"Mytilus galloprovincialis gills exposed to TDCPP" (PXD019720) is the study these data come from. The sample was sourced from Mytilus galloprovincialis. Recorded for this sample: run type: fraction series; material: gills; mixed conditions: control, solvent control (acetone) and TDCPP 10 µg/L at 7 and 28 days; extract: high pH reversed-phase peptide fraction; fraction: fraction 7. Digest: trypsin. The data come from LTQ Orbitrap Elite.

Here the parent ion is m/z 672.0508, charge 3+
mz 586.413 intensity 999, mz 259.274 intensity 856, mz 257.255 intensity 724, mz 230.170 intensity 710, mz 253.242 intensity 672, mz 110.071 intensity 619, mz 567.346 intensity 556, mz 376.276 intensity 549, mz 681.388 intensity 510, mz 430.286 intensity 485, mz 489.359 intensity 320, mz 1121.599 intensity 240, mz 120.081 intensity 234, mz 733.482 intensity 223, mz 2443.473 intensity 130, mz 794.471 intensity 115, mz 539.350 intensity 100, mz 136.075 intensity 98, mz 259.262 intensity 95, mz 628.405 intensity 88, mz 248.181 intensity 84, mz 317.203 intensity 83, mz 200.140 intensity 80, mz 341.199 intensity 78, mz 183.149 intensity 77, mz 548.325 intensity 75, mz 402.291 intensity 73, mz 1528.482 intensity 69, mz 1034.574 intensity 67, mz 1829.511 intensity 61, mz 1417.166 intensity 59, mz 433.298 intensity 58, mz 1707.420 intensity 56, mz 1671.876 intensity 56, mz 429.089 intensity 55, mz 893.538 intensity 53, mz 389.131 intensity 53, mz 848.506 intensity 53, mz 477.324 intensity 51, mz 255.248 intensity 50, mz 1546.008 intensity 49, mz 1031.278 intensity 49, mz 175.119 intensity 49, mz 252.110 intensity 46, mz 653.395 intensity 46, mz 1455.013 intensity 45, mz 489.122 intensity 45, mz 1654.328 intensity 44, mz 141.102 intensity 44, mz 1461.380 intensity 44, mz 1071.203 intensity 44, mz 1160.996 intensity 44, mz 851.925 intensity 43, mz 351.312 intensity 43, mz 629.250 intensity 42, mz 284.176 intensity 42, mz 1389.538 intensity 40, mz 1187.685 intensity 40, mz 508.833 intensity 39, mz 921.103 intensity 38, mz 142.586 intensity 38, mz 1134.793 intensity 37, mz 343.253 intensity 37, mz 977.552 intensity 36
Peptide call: [TMT6plex]-SLHNIVSGEDFPLK[TMT6plex] [very high]
Chemical formula: C86[13C]8H150N20[15N]2O26 | Calculated mass: 2013.1301 Da | Precursor error: +0.2 ppm | Explained intensity: 59% | Bond coverage: 13 of 13 | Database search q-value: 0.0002 | Measured neutral mass: 2013.131 Da | Order taken from the database: none
Marked peaks:
y3	586.413
intact tag	230.170
immonium H	110.071
b3	567.346
y1	376.276
b4	681.388
b2	430.286
y2	489.359
y8	1121.599
immonium F	120.081
y4	733.482
b5	794.471
a3	539.350
b1	317.203
b4 2+	341.199
a2	402.291
y7	1034.574
b6	893.538
int(SGED)	389.131
y5	848.506
int(HN)	252.110
a4	653.395
b3 2+	284.176
y6	977.552